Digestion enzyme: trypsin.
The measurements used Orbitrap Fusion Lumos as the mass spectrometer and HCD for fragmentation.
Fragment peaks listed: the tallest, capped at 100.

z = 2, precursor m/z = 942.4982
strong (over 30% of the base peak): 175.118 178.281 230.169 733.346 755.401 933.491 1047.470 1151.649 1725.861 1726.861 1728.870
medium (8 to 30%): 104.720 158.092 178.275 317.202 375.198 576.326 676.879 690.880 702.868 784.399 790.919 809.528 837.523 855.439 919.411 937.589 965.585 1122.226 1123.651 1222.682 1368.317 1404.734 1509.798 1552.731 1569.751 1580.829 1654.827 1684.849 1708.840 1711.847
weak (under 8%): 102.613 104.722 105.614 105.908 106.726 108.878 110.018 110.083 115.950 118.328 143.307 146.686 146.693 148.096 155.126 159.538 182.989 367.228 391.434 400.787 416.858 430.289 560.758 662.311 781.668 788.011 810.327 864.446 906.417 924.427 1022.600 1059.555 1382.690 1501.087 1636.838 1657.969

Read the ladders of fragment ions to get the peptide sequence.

The precursor, m/z 942.4982 with charge state 2+, has neutral mass 1882.982 Da.

From the C-terminus, the y series, with water plus one proton (19.018) as its origin:
y1 175.118: +156.100 = R
y3 375.198: +200.080 = perhaps A + E (order unknown)
y(n) 662.311: +287.113 = perhaps T + W (order unknown)
y(n) 733.346: +71.035 = A
y(n) 919.411: +186.065 = perhaps W, or A + D, or E + G (order unknown)
y(n) 1047.470: +128.059 = perhaps Q, or A + G (order unknown)
y(n) 1404.734: +357.264 = K(+229.16)
From: last y ion; to: whole peptide (MH+); difference: 479.26 = perhaps S + Y, after taking off the terminal +229.16 (order unknown)

b series, read from the N-terminus, starting from a proton (1.007):
b1 317.202: +316.195 = S with the terminal +229.16
b3 837.523: +520.321 = perhaps K(+229.16) + Y (order unknown)
b(n) 965.585: +128.062 = perhaps Q, or A + G (order unknown)
b(n) 1022.600: +57.015 = G
b(n) 1151.649: +129.049 = E
b(n) 1222.682: +71.033 = A
b(n) 1509.798: +287.116 = perhaps T + W (order unknown)
b(n) 1580.829: +71.031 = A
The whole peptide (MH+ - H2O) lies 285.15 above the last b ion, matching perhaps E + R, or V + W (order unknown)

From b 317.202, y 1404.734 and the neutral mass: 163.06 = Y
From b 1580.829, y 175.118 and the neutral mass: 129.05 = E

From these steps alone: [+229.1629]-SYK[+229.1629][128.062 Da]GEA[287.116 Da]AER.

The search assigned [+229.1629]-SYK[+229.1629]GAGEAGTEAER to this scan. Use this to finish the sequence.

Gap 128.062 -> GA (128.059)
Gap 287.116 -> GTE (287.112)
Calculated mass 1882.979 Da; observed 1882.982 Da.

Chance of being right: 0.99
Fragment assignments: 158.092 = y(1)-NH3; 175.118 = y(1); 230.169 = tag ion; 317.202 = b(1); 375.198 = y(3); 576.326 = b(7)++; 662.311 = y(6); 690.880 = b(10)++; 702.868 = y(12)++; 733.346 = y(7); 755.401 = b(11)++; 784.399 = y(13)++; 790.919 = b(12)++; 809.528 = a(3); 837.523 = b(3); 855.439 = b(13)++; 919.411 = y(9); 933.491 = precursor-H2O++; 937.589 = a(5); 965.585 = b(5); 1022.600 = b(6); 1047.470 = y(11); 1123.651 = a(7); 1151.649 = b(7); 1222.682 = b(8); 1404.734 = y(12); 1509.798 = b(11); 1580.829 = b(12)